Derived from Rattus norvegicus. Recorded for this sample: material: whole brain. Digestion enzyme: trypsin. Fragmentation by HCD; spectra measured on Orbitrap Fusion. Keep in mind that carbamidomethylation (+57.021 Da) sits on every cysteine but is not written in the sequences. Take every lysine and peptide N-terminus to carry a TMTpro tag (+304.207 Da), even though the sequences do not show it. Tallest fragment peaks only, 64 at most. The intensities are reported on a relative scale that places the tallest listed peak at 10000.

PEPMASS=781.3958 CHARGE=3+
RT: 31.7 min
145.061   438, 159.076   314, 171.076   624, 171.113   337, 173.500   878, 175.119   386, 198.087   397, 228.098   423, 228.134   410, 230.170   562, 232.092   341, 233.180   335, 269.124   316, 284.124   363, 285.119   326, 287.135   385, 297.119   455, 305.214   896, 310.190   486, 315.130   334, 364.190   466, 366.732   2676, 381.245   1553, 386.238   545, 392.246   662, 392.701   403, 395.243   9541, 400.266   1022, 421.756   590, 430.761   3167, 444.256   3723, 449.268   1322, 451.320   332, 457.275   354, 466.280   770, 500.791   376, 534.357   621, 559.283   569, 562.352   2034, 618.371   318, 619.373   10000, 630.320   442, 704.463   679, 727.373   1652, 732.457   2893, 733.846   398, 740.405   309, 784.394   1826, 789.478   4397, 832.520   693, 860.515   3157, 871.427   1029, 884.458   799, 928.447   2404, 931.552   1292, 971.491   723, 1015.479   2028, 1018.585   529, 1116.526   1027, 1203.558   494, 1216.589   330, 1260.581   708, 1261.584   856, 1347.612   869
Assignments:
175.12	y1
228.13	int. GLG
232.09	int. SGS
284.12	int. PAD
287.14	int. GAAS
305.21	cleaved tag
392.25	b1
444.26	y4-CH4SO
449.27	b2
534.36	a3
559.28	y5-CH4SO
562.35	b3
619.37	b4
630.32	y6-CH4SO
704.46	a5
727.37	y7-CH4SO
732.46	b5
784.39	y8-CH4SO
789.48	b6
832.52	a7
860.52	b7
871.43	y9-CH4SO
928.45	y10-CH4SO
931.55	b8
1015.48	y11-CH4SO
1018.59	b9
1116.53	y12-CH4SO
1203.56	y13-CH4SO
1260.58	y14-CH4SO
1261.58	y14-CH4SO+i
1347.61	y15-CH4SO
Peptide candidates: {"SGLGLGAASGSTSGSGPADSVM[Oxidation]R": "very likely"}
PTMs: oxidation on M22
Monoisotopic mass: 2341.1504 Da
Error: +6.5 ppm
Share of listed intensity explained: 61%
Bond coverage: 10 of 22
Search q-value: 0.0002
Taxon: Rattus norvegicus
Observed mass: 2341.166 Da
Residues the ladder does not order: G10-M22